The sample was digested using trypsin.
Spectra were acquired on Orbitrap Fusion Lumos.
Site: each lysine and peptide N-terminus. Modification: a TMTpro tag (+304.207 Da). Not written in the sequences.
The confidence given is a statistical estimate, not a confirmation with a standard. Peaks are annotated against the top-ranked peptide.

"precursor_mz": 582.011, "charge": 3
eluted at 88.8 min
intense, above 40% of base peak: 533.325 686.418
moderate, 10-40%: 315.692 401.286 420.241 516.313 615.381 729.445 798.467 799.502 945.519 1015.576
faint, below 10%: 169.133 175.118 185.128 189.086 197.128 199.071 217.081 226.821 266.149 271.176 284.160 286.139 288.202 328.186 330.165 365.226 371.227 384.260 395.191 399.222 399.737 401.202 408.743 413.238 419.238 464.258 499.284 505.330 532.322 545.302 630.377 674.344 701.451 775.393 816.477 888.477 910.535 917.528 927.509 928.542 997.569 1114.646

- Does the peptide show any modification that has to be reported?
  Nope.

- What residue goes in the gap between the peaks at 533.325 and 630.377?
  Spacing 97.052 -> proline (P), residue mass 97.053.

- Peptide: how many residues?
  Residues: 13.

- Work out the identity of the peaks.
  175.118 y1 +R, 288.202 y2 +I, 401.286 y3 +L, 516.313 y4 +D, 615.381 y5 +V, 686.418 y6 +A, 799.502 y7 +I, 928.542 y8 +E, 1015.576 y9 +S, 1114.646 y10 +V, 420.241 b1 +D, 533.325 b2 +I, 630.377 b3 +P, 729.445 b4 +V, 816.477 b5 +S, 945.519 b6 +E, 271.176 y2-NH3, 384.260 y3-NH3, 499.284 y4-NH3, 910.535 y8-H2O, 997.569 y9-H2O, 798.467 b5-H2O, 927.509 b6-H2O, 505.330 a2, 701.451 a4, 917.528 a6, 169.133 internal PV-CO, 185.128 internal IA, 189.086 internal SE-CO, 197.128 internal PV, 199.071 internal SE-H2O, 217.081 internal SE, 266.149 internal PVS-H2O, 284.160 internal PVS, 286.139 internal AVD, 328.186 internal VDL, 330.165 internal SEI, 399.222 internal IAVD, 401.202 internal SEIA, 413.238 internal EIAV

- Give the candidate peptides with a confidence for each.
  * DIPVSEIAVDLIR | 99%